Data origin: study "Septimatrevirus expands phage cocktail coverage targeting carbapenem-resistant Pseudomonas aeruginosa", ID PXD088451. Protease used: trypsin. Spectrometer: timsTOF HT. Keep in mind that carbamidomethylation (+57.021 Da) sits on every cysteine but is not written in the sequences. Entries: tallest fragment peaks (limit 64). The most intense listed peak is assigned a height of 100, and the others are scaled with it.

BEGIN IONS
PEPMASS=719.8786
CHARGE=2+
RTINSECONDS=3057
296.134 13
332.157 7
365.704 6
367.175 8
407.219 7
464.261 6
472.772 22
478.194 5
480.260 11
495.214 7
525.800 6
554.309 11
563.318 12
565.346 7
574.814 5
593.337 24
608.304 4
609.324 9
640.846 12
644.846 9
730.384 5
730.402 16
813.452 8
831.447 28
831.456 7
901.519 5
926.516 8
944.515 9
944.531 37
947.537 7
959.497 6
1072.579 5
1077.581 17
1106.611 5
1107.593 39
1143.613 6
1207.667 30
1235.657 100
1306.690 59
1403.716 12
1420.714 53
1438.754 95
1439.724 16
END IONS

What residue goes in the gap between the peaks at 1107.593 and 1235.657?
The gap equals 128.064 and corresponds to glutamine (Q), which has a residue mass of 128.059.

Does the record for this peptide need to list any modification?
Nope.

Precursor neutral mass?
From (m/z − 1.00728) × 2 we get 1437.743 Da.

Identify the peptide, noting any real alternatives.
TGHALLHTLYQAN
Probability correct: 99%

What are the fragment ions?
296.134 b3, 332.157 y3, 365.704 b7(2+), 367.175 b4, 407.219 b8-18(2+), 472.772 b9(2+), 478.194 y4-17, 480.260 b5, 495.214 y4, 554.309 b10(2+), 565.346 a6, 593.337 b6, 608.304 y5, 609.324 b11-18(2+), 640.846 y11(2+), 644.846 b12-18(2+), 730.402 b7, 831.447 b8, 926.516 b9-18, 944.531 b9, 959.497 y8, 1072.579 y9, 1107.593 b10, 1143.613 y10, 1207.667 a11, 1235.657 b11, 1306.690 b12, 1438.754 precursor